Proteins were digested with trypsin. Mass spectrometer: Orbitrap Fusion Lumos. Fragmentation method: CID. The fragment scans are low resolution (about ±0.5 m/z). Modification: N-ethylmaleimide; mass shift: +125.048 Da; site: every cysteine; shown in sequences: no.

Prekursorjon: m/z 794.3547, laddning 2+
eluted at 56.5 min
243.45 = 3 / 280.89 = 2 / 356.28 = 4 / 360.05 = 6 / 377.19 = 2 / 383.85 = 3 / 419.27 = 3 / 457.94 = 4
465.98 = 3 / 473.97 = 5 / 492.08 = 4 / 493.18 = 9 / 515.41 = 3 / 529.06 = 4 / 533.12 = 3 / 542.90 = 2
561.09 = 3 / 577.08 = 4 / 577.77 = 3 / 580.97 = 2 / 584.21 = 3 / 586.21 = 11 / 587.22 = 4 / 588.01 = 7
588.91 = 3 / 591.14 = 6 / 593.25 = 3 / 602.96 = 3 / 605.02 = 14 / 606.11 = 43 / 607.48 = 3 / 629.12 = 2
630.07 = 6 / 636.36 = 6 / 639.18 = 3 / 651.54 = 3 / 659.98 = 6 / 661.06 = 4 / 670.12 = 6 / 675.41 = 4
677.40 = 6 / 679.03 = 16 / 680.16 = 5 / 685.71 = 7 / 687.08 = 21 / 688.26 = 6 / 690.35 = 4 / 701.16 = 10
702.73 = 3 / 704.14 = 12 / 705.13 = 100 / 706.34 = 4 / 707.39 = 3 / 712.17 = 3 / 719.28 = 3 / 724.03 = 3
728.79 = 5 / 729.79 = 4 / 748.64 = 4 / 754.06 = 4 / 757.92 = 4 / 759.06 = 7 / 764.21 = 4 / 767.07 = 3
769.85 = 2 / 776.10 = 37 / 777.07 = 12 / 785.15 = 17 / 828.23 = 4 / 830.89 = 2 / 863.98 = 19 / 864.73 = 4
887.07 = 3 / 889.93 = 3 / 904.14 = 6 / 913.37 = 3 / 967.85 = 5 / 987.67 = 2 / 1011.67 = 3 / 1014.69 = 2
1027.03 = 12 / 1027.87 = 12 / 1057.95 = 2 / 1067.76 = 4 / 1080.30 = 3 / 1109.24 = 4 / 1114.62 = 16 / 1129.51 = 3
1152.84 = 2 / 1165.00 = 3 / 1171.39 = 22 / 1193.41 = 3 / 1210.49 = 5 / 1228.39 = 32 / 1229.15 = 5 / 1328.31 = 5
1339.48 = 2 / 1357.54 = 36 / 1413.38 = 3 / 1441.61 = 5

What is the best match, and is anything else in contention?
MVEGGSYYDYYIK 0.99

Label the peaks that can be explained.
b3+	360.05
b5+	473.97
b6+	561.09
y4+	586.21
y4+ iso1	587.22
y11++	679.03
y5+	701.16
b7+	724.03
p-H2O++	785.15
y8+	1114.62
y9+	1171.39
y10-H2O+	1210.49
y10+	1228.39
b11+	1328.31
y11-H2O+	1339.48
y11+	1357.54
b12+	1441.61

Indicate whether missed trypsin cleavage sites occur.
Zero missed sites.

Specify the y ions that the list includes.
y4, y5, y8, y9, y10 and y11.

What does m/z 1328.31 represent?
You are looking at b11+ at m/z 1328.31, which corresponds to the first 11 residues (MVEGGSYYDYY), charge 1+.

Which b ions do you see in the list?
b3, b5, b6, b7, b11 and b12.